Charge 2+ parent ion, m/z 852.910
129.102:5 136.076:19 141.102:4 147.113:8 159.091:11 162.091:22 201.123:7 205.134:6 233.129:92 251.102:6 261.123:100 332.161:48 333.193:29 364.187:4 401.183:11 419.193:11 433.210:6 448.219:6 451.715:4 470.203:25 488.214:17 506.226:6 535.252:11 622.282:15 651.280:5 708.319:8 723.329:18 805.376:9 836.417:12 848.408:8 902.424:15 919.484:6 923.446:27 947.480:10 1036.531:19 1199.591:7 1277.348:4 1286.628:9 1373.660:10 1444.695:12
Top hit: (+26.02)-YAASSYLSLTSSDWK
ID confidence: very likely, 85%
Next best: anything else (long shot, 15%)
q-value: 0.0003
Neutral mass: 1703.805 Da
Order not shown by the fragments: Y1-A2
Peak assignments: 129.102 y1-H2O; 136.076 immonium Y; 147.113 y1; 159.091 immonium W; 162.091 a1; 201.123 int(LS); 233.129 a2; 251.102 int(SY); 261.123 b2; 332.161 b3; 333.193 y2; 364.187 int(SYL); 401.183 b4-H2O; 419.193 b4; 448.219 y3; 488.214 b5-H2O; 506.226 b5; 535.252 y4; 622.282 y5; 651.280 b6-H2O; 723.329 y6; 836.417 y7; 923.446 y8; 1036.531 y9; 1199.591 y10; 1286.628 y11; 1373.660 y12; 1444.695 y13

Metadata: The peptides come from proteins digested with trypsin. Analysis was carried out on Q Exactive.